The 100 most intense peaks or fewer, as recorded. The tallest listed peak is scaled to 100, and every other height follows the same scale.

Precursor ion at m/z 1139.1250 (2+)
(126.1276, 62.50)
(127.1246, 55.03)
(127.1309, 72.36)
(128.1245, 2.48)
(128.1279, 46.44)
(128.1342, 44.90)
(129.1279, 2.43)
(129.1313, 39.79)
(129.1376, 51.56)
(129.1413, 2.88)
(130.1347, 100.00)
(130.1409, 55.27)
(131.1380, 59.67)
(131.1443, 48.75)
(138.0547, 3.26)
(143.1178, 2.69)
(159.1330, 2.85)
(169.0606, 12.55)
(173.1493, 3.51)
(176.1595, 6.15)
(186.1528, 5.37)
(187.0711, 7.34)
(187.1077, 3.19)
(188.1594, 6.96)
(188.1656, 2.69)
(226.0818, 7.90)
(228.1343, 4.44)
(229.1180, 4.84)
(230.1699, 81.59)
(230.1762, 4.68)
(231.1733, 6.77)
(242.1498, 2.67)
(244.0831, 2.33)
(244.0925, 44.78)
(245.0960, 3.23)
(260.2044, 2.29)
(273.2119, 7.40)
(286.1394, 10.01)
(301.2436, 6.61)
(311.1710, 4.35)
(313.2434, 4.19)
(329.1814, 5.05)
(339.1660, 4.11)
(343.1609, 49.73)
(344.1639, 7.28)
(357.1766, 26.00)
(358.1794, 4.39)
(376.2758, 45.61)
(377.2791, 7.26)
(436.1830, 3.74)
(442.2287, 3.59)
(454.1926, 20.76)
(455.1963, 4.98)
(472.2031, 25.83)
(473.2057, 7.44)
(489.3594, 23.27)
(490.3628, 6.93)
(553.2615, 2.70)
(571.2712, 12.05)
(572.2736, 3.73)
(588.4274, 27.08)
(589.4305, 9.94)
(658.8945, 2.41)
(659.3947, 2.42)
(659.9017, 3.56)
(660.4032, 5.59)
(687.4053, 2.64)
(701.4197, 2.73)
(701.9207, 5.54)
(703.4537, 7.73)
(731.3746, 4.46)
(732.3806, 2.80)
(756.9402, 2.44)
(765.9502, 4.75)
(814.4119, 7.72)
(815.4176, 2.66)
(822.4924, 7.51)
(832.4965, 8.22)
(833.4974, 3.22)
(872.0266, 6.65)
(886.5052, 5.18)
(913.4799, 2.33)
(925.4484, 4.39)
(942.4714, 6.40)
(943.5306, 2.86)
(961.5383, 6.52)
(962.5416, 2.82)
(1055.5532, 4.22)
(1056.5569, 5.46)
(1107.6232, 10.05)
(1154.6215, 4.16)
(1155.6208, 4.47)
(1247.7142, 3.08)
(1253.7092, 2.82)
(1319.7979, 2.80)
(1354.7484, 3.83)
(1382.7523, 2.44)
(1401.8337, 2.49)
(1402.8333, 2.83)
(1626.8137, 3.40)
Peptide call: (+42.01)-SGGLDVLQM(+15.99)K(+229.16)EEDVLK(+229.16)
Conf.: 99%
Next best: none
Theoretical neutral mass: 2276.2339 Da
Mass error: +0.7 ppm
Intensity explained: 86%
Measured neutral mass: 2276.235 Da
Order taken from the database: S1-G2, L7-K10
Fragment matches:
126.1276	reporter ion
127.1246	reporter ion
127.1309	reporter ion
128.1245	reporter ion
128.1279	reporter ion
128.1342	reporter ion
129.1279	reporter ion
129.1313	reporter ion
129.1376	reporter ion
129.1413	reporter ion
130.1347	reporter ion
130.1409	reporter ion
131.1380	reporter ion
131.1443	reporter ion
169.0606	b2-H2O
187.0711	b2
226.0818	b3-H2O
228.1343	int. GGL
229.1180	int. LD
230.1699	intact tag
231.1733	intact tag iso1
242.1498	int. LQ
244.0925	b3
245.0960	b3 iso1
286.1394	int. GLD
329.1814	a4
339.1660	b4-H2O
343.1609	int. GGLD
344.1639	int. GGLD iso1
357.1766	b4
358.1794	b4 iso1
376.2758	y1
377.2791	y1 iso1
454.1926	b5-H2O
455.1963	b5-H2O iso1
472.2031	b5
473.2057	b5 iso1
489.3594	y2
490.3628	y2 iso1
553.2615	b6-H2O
571.2712	b6
572.2736	b6 iso1
588.4274	y3
589.4305	y3 iso1
703.4537	y4
731.3746	int. K(+229.16)EED
732.3806	int. K(+229.16)EED iso1
832.4965	y5
833.4974	y5 iso1
943.5306	y6-H2O
961.5383	y6
962.5416	y6 iso1
1401.8337	y8-CH4SO
1402.8333	y8-CH4SO iso1

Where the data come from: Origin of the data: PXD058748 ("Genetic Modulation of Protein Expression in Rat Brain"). Sample organism: Rattus norvegicus. The protease used was trypsin. Acquisition details: instrument Orbitrap Fusion, fragmentation HCD.